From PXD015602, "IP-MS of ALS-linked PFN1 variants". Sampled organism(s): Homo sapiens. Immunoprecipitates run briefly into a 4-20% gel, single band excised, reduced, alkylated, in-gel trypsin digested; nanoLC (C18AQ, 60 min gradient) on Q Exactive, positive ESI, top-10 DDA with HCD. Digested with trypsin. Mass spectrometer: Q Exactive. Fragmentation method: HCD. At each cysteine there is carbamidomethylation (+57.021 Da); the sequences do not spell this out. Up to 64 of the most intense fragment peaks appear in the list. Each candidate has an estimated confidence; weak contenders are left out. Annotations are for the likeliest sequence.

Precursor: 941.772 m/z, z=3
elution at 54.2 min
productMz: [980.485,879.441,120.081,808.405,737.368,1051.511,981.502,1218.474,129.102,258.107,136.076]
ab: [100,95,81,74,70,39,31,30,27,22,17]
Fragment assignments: y7 at 737.368, y8 +A at 808.405, y9 +A at 879.441, y10 +T at 980.485, y1-H2O at 129.102, int(EQ) at 258.107, F immonium at 120.081, Y immonium at 136.076
Peptide call: EKLCYVALDFEQEM[Oxidation]ATAASSSSLEK
P(correct): 60%
Other contenders: -